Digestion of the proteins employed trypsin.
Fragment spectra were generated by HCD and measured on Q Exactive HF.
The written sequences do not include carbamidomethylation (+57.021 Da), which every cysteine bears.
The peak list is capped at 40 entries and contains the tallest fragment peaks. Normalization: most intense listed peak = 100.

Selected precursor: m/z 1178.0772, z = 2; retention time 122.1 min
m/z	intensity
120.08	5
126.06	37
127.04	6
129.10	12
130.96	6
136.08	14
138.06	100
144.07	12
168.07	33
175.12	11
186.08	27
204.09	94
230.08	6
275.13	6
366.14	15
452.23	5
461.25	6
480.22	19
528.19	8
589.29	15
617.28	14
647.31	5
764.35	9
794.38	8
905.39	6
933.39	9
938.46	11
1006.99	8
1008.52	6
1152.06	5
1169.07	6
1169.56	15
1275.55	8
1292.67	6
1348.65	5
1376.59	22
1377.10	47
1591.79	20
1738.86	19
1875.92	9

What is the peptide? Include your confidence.
#1 DNIHHFGGNAGNLTIFGESAGAR	0.99

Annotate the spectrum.
120.08 [immonium F], 175.12 [y1], 230.08 [b2], 452.23 [a4], 461.25 [y5], 480.22 [b4], 589.29 [a5], 617.28 [b5], 647.31 [y7], 764.35 [b6], 794.38 [y8], 938.46 [y19++], 1006.99 [y20++], 1008.52 [y10], 1169.07 [prec-H2O++], 1169.56 [prec-NH3++], 1292.67 [y13], 1591.79 [y17], 1738.86 [y18], 1875.92 [y19]

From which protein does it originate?
Carboxylesterase type B domain-containing protein (733006, A0A8R2M7F2), residues 273 to 295 (not unique: other genes encoding it, 2).